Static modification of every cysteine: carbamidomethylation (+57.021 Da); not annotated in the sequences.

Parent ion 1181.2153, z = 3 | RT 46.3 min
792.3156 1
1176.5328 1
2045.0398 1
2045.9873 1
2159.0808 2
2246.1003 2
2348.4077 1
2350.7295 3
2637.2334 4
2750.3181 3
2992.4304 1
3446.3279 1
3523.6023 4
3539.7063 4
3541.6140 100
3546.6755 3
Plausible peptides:
- AADYENQLDEFSLDAPIVAHENYQWANYVR - low
Observed mass: 3540.624 Da
Assignments:
| m/z | ion |
|---|---|
| 3541.61 | precursor |
| 2637.23 | y22 |
| 2750.32 | y23 |
| 2246.10 | y19 |
| 2159.08 | y18 |
| 2045.99 | y17 |
| 2992.43 | y25 |
| 792.32 | b7 |

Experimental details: Species in the dataset: Saccharomyces cerevisiae and Escherichia coli str. K-12 substr. W3110. Recorded for this sample: extract: newly synthesised protein eluate (amino acid-blocked streptavidin beads). The peptides result from digestion with trypsin. Data were collected on Bruker Daltonics timsTOF series.